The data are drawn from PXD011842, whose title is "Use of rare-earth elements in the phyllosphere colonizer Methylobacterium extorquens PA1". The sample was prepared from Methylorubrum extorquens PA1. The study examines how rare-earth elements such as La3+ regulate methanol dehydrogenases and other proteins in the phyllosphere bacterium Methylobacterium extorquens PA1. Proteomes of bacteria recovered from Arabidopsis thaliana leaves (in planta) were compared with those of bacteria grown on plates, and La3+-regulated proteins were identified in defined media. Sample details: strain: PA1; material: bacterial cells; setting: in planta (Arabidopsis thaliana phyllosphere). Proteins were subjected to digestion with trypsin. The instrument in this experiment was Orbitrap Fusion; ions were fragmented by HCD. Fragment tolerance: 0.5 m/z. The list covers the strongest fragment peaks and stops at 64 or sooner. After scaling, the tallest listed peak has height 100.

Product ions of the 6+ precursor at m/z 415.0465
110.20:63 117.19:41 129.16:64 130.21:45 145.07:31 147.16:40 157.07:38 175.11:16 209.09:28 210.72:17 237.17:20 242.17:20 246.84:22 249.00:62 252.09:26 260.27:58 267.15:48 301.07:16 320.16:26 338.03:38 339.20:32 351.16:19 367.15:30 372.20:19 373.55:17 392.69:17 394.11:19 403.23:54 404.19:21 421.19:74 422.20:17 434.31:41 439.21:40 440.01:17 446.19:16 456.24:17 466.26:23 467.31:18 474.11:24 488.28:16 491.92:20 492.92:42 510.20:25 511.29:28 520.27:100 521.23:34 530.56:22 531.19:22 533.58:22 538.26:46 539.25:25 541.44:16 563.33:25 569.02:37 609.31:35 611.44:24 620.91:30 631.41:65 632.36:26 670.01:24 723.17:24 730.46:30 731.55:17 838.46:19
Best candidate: EHATVVGSDGGHVGTVDHVGKGEIK
ID confidence: secure
Lower-ranked matches: nothing close
Chemical formula: C105H169N33O37
Mass error: -0.1 ppm
Intensity explained: 51%
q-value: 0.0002
Observed mass: 2484.235 Da
Peaks accounted for: 147.16 y1, 260.27 y2, 446.19 y4, 631.41 y6, 730.46 y7, 434.31 y8 2+, 491.92 y9 2+, 541.44 y10 2+, 670.01 y13 2+, 492.92 y14 3+, 569.02 y17 3+, 267.15 b2, 338.03 b3, 439.21 b4, 538.26 b5, 129.16 y1-H2O, 242.17 y2-H2O, 372.20 y3-NH3, 320.16 b3-H2O, 421.19 b4-H2O, 520.27 b5-H2O, 110.20 Imm-H, 422.20 b4-H2O 13C, 521.23 b5-H2O 13C, 632.36 y6 13C, 731.55 y7 13C